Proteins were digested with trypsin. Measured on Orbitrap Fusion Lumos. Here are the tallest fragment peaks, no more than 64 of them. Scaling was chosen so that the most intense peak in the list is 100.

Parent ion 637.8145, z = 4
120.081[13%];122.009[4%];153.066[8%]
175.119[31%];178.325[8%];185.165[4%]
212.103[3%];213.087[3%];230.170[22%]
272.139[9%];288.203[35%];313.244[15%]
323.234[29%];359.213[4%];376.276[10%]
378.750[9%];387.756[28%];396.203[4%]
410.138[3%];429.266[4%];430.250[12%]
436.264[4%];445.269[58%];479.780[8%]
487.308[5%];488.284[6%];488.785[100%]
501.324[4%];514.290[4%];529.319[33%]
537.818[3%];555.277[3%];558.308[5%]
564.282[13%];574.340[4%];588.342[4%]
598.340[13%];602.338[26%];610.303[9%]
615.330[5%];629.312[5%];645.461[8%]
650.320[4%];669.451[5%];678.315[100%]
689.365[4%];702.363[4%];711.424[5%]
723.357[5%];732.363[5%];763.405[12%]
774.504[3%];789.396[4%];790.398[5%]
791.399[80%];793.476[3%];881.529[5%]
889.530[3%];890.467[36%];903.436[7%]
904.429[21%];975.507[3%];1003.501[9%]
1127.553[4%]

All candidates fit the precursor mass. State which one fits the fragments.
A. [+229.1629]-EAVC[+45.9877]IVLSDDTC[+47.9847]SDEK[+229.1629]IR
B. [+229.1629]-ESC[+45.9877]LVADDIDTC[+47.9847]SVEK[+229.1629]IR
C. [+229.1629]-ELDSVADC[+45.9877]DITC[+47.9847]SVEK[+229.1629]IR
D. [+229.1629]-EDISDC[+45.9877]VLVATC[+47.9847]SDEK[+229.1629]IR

Option A: [+229.1629]-EAVC[+45.9877]IVLSDDTC[+47.9847]SDEK[+229.1629]IR. The counts of b and y ions that match are 17 for A, 7 for B, 7 for C and 14 for D.

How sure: probable, 90%
What each peak is:
y1 +R	175.12
y2 +I	288.20
y3 +K[+229.1629]	645.46
y3²⁺	323.23
y4 +E	774.50
y4²⁺	387.76
y5 +D	889.53
y5²⁺	445.27
y6²⁺ +S	488.79
y7 +C[+47.9847]	1127.55
y7²⁺	564.28
b1 +[+229.1629]-E	359.21
b2 +A	430.25
b3 +V	529.32
b4 +C[+45.9877]	678.32
b5 +I	791.40
b6 +V	890.47
y4-H2O²⁺	378.75
y5-H2O²⁺	436.26
y6-H2O²⁺	479.78
y7-H2O²⁺	555.28
a3	501.32
a4	650.32
a5	763.41
int. EK[+229.1629]	487.31
int. DEK[+229.1629]	602.34
int. SDEK[+229.1629]	689.37
tag ion	230.17